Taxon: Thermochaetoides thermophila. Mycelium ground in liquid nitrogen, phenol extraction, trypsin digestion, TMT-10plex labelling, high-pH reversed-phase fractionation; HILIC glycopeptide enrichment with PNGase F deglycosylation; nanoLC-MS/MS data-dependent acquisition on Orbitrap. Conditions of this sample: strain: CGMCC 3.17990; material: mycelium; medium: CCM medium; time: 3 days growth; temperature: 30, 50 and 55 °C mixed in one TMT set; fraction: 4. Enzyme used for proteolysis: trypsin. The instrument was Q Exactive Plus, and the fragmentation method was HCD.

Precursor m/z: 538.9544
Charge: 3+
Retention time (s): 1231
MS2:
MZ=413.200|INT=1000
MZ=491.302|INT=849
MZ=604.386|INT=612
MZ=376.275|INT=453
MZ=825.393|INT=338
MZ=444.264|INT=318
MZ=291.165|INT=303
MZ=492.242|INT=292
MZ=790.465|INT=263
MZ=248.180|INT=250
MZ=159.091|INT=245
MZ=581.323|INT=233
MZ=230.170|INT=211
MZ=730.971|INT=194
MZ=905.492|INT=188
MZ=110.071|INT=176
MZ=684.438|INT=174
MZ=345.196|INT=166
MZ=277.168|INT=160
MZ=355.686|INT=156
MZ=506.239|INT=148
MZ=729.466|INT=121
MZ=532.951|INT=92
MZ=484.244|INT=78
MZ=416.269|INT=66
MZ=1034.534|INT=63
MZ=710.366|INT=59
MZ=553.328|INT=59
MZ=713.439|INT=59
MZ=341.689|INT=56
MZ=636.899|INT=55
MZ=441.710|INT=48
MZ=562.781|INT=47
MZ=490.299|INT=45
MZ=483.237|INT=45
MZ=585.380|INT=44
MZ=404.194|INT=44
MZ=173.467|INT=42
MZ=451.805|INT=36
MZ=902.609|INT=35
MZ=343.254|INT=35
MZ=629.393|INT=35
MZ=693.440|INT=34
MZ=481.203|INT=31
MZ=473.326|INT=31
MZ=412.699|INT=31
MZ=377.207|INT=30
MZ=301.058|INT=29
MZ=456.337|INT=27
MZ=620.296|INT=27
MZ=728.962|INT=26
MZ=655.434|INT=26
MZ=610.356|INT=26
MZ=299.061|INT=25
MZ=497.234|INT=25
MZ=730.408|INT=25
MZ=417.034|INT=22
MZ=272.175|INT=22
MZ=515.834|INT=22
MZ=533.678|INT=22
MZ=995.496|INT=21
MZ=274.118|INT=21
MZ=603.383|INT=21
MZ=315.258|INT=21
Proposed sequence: [TMT6plex]-DVHEDWLDK[TMT6plex] [99%]
Mods: a TMT 6/10/11-plex tag on the N-terminus and a TMT 6/10/11-plex tag on K9
Formula: C67[13C]8H113N15[15N]2O22
Calculated mass: 1613.8455 Da
Error: -2.6 ppm
Share of listed intensity explained: 73%
Bonds covered: 8 of 8
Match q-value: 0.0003
Protein's organism: Chaetomium thermophilum
Peaks accounted for:
b5(2+) 413.200
y2 491.302
y3 604.386
y1 376.275
b5 825.393
b2 444.264
b3(2+) 291.165
y4 790.465
imm. W 159.091
b3 581.323
intact tag 230.170
y5 905.492
imm. H 110.071
b1 345.196
b4(2+) 355.686
b6(2+) 506.239
parent-H2O(3+) 532.951
a2 416.269
y6 1034.534
b4 710.366
a3 553.328
b7(2+) 562.781
b5-H2O(2+) 404.194
internal-VHED 481.203
b8(2+) 620.296
b6-H2O(2+) 497.234